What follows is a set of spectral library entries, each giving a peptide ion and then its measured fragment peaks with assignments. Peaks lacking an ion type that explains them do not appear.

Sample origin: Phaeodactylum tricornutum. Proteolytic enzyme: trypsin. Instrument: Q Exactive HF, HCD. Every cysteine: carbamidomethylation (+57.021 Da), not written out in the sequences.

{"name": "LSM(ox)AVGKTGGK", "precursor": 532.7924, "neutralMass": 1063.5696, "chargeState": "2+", "mass": [129.102, 130.087, 147.112, 173.128, 183.112, 201.123, 204.134, 362.201, 703.368, 804.424, 901.450], "h": [100, 15, 51, 46, 8, 9, 16, 40, 36, 58, 27], "label": ["y1-18", "y1-17", "y1", "a2", "b2-18", "b2", "y2", "y4", "b7", "b8", "b10-17"]}
Confidence in the match: almost certain, 98%

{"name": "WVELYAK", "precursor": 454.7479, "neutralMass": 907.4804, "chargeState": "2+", "mass": [102.056, 129.102, 130.086, 136.076, 147.113, 159.092, 200.139, 201.123, 218.150, 258.161, 342.203, 381.213, 388.186, 406.198, 494.298, 605.328, 623.340, 722.407], "h": [6, 43, 28, 45, 42, 100, 8, 14, 42, 39, 19, 39, 8, 11, 17, 16, 22, 24], "label": ["immonium E", "y1-18", "y1-17", "immonium Y", "y1", "immonium W", "y2-18", "y2-17", "y2", "a2", "internal-VEL", "y3", "internal-ELY-18", "internal-ELY", "y4", "y5-18", "y5", "y6"]}
Confidence in the match: almost certain, 99%

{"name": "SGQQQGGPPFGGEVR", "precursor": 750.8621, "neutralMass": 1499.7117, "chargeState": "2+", "mass": [101.071, 117.066, 145.061, 175.119, 186.087, 212.103, 257.124, 273.118, 274.187, 314.142, 384.151, 401.177, 429.725, 460.250, 517.271, 605.800, 643.275, 664.334, 761.392, 841.412, 858.444, 915.464, 954.481, 955.456, 972.489, 1083.527, 1100.540, 1211.567], "h": [38, 4, 18, 32, 16, 3, 17, 34, 29, 4, 11, 20, 16, 5, 23, 3, 3, 5, 31, 5, 59, 30, 3, 4, 100, 26, 29, 5], "label": ["immonium Q", "a2", "b2", "y1", "internal-GQ", "internal-GGP", "internal-QQ", "b3", "y2", "internal-GQQ", "b4-17", "b4", "y8^2", "y4", "y5", "y12-18^2", "b7", "y6", "y7", "y8-17", "y8", "y9", "y10-18", "y10-17", "y10", "y11-17", "y11", "y12-17"]}
Confidence in the match: almost certain, 99%

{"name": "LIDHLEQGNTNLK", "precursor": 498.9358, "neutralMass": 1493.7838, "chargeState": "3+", "mass": [101.071, 102.056, 110.072, 129.102, 130.086, 147.112, 199.180, 227.175, 260.196, 357.211, 366.177, 374.239, 475.285, 479.262, 495.218, 646.348, 757.382, 903.446, 1016.530], "h": [10, 3, 22, 34, 15, 20, 100, 47, 8, 4, 30, 3, 4, 8, 3, 10, 4, 7, 3], "label": ["immonium Q", "immonium E", "immonium H", "y1-18", "y1-17", "y1", "a2", "b2", "y2", "y3-17", "internal-IDH", "y3", "y4", "b4", "internal-DHLE", "y6", "y7-17", "y8", "y9"]}
Confidence in the match: almost certain, 99%

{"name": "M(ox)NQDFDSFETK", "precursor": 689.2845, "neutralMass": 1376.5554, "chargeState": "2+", "mass": [101.071, 102.055, 120.081, 129.102, 130.086, 147.113, 198.087, 230.150, 245.056, 248.160, 262.085, 359.191, 524.266, 611.299, 708.318, 726.328, 873.399, 988.419, 1099.456], "h": [35, 11, 53, 100, 41, 70, 33, 8, 8, 57, 27, 24, 9, 38, 45, 13, 26, 23, 7], "label": ["immonium Q", "immonium E", "immonium F", "y1-18", "y1-17", "y1", "b2-64", "y2-18", "b2-17", "y2", "b2", "y3-18", "y4", "y5", "y6-18", "y6", "y7", "y8", "y9-17"]}
Confidence in the match: almost certain, 99%